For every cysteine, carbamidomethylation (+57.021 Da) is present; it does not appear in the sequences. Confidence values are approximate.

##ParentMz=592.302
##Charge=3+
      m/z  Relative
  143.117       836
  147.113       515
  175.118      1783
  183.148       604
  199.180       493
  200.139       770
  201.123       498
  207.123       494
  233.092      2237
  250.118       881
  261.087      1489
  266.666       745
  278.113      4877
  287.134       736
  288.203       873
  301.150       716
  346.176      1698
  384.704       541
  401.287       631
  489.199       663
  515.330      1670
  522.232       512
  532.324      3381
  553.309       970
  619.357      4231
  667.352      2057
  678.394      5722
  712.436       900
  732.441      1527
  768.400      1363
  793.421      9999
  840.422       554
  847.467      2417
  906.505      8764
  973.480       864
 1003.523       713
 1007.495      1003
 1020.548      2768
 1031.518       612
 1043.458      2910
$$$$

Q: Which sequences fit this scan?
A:
1. ADRPLNTCDISPLFR (prob. 99%)

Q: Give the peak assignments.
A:
175.12,y1
266.67,y4 2+
384.70,b7 2+
522.23,b9 2+
532.32,y4
553.31,b5
619.36,y5
667.35,b6
732.44,y6
768.40,b7
847.47,y7
1007.50,y8
1043.46,b9

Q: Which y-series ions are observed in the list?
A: y1, y4, y5, y6, y7 and y8.

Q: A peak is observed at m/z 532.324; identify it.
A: At m/z 532.324 the ion is y4, which denotes the last 4 residues (PLFR), charge 1+.

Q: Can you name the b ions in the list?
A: b5, b6, b7 and b9.